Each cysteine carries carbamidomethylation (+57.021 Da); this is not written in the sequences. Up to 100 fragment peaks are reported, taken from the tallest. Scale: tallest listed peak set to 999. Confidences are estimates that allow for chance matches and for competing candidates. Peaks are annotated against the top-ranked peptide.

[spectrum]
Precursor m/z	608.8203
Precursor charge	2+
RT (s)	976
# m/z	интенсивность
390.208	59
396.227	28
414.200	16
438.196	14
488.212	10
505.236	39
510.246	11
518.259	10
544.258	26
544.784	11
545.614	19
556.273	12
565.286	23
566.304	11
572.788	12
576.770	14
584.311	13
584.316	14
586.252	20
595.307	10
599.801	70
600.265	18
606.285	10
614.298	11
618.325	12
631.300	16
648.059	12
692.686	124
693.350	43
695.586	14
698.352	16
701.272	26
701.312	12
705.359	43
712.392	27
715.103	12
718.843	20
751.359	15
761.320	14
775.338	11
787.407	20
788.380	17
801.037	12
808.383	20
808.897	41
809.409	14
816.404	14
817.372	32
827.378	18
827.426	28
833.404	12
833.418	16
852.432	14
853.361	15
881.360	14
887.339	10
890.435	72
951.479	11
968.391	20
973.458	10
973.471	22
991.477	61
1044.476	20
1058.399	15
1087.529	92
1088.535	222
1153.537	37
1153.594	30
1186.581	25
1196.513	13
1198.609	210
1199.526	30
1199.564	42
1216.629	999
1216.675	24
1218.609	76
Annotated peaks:
mz,ion
1216.629,prec
1088.535,y11
890.435,y9
599.801,prec-H2O++
991.477,y10
390.208,y4
705.359,y7
505.236,y5
827.426,b8
712.392,b7
973.471,y10-H2O
833.418,y8
809.409,b8-H2O
618.325,y6
488.212,y5-NH3
Candidate sequences:
1. KPTGQSLN(deam)GSAR | secure, 99%
Formula: C49H85N17O19
Calculated mass: 1215.6208 Da
Intensity explained: 53%
Observed mass: 1215.626 Da

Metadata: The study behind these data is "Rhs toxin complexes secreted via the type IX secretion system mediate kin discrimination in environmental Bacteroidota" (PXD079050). Organism: Chryseobacterium nematophagum. Recorded for this sample: material: culture supernatant (secreted proteins); time: overnight culture; extract: TCA precipitation. Digestion was done with trypsin. The instrument in this experiment was timsTOF HT.